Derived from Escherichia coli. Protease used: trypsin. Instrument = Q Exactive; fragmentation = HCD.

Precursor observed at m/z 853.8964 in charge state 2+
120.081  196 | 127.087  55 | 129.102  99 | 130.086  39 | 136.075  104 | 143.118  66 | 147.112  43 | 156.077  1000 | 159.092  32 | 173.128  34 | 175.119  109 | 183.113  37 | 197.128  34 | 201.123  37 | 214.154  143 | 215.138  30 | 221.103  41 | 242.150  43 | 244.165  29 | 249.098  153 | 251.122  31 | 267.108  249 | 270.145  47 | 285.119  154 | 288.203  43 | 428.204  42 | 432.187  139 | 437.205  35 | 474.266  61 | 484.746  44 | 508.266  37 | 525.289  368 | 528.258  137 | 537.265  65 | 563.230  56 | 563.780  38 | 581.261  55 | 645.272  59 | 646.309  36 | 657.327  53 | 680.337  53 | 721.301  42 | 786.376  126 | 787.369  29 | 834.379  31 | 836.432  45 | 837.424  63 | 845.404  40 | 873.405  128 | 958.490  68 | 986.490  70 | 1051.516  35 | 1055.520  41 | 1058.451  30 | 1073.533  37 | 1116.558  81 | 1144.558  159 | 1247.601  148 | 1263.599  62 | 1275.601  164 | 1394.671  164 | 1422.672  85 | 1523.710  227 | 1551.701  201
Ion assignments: 156.077: y1 | 285.119: y2 | 432.187: y3 | 563.230: y4 | 721.301: y6 | 834.379: y7 | 657.327: b5 | 786.376: b6 | 873.405: b7 | 437.205: b7(2+) | 986.490: b8 | 1073.533: b9 | 537.265: b9(2+) | 1144.558: b10 | 1275.601: b11 | 1422.672: b12 | 1551.701: b13 | 267.108: y2-H2O | 428.204: b7-H2O(2+) | 484.746: b8-H2O(2+) | 1055.520: b9-H2O | 528.258: b9-H2O(2+) | 563.780: b10-H2O(2+) | 958.490: a8 | 1116.558: a10 | 1247.601: a11 | 1394.671: a12 | 1523.710: a13 | 173.128: int IS-CO | 183.113: int IS-H2O | 201.123: int IS | 120.081: imm(F)
Likeliest peptide: [Carbamidomethyl]-RISNEESISAMFEH
Posterior probability: 40%
Alternatives: RISNE[Carbamidomethyl]ESISAMFEH - 10%
Measured neutral mass: 1705.778 Da